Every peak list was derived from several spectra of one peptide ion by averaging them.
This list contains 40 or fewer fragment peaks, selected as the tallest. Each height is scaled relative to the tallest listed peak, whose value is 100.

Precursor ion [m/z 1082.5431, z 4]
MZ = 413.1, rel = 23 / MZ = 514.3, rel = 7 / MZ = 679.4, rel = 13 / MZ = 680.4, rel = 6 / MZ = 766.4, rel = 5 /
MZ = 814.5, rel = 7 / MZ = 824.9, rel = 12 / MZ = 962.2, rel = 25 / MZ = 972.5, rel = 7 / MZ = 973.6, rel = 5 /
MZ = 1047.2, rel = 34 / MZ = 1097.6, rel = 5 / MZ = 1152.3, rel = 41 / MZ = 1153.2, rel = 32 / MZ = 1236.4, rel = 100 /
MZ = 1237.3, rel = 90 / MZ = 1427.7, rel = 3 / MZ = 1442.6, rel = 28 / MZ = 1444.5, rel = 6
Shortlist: {"IGQPLAVSTETFVTPDAEPAPLPAEEIEAEHDASPLVDDKK": "uncertain"}
Fragment ions:
ion	m/z
b7	679.4
b7 isotope	680.4
b8	766.4
y7	814.5
y23³⁺ or y15-H2O²⁺	824.9
y27³⁺	962.2
y9	972.5
y9 isotope	973.6
y19²⁺	1047.2
b11	1097.6
y21²⁺	1152.3
y23²⁺	1236.4
b14-NH3	1427.7
y27²⁺	1442.6

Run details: Sample origin: Escherichia coli. Which fragmentation method? HCD. Low-resolution MS/MS; allow 0.5 m/z on fragment masses.